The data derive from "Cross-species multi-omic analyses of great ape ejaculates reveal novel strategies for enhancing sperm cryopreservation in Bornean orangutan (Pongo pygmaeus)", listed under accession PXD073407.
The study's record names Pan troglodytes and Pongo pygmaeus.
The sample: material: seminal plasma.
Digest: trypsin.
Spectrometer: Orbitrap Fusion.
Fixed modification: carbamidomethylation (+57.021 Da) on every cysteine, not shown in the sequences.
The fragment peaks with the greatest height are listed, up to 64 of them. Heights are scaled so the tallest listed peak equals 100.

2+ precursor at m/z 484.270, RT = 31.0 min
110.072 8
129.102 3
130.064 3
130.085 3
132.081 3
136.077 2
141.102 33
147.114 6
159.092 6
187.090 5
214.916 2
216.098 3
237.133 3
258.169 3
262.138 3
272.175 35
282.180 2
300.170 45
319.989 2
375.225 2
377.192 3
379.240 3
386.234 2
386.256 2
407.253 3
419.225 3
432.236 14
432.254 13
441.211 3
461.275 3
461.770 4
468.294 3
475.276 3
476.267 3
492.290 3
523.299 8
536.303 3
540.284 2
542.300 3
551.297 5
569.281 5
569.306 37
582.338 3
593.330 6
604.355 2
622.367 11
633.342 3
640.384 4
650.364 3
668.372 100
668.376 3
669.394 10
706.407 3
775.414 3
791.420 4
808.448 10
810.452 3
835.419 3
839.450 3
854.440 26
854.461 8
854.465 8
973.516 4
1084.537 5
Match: LWVHGLS[Formyl]K [probable, 90%]
Chemical formula: C46H70N12O11
Theoretical neutral mass: 966.5287 Da
Intensity explained: 53%
Bond coverage: 7 of 7
Neutral mass: 966.525 Da
Peak labels:
110.072 8 imm(H)
129.102 3 y1-H2O
130.064 3 unknown
130.085 3 y1-NH3
132.081 3 unknown
136.077 2 unknown
141.102 33 unknown
147.114 6 y1
159.092 6 imm(W)
187.090 5 unknown
214.916 2 unknown
216.098 3 unknown
237.133 3 unknown
258.169 3 unknown
262.138 3 y2
272.175 35 a2
282.180 2 unknown
300.170 45 b2
319.989 2 unknown
375.225 2 y3
377.192 3 unknown
379.240 3 unknown
386.234 2 unknown
386.256 2 unknown
407.253 3 unknown
419.225 3 y7-NH3^2
432.236 14 unknown
432.254 13 unknown
441.211 3 unknown
461.275 3 unknown
461.770 4 unknown
468.294 3 unknown
475.276 3 parent-H2O^2
476.267 3 unknown
492.290 3 unknown
523.299 8 unknown
536.303 3 b4
540.284 2 unknown
542.300 3 unknown
551.297 5 y5-H2O
569.281 5 unknown
569.306 37 y5
582.338 3 unknown
593.330 6 b5
604.355 2 unknown
622.367 11 unknown
633.342 3 unknown
640.384 4 unknown
650.364 3 y6-H2O
668.372 100 y6
668.376 3 unknown
669.394 10 unknown
706.407 3 b6
775.414 3 unknown
791.420 4 unknown
808.448 10 unknown
810.452 3 unknown
835.419 3 unknown
839.450 3 unknown
854.440 26 unknown
854.461 8 y7
854.465 8 unknown
973.516 4 unknown
1084.537 5 unknown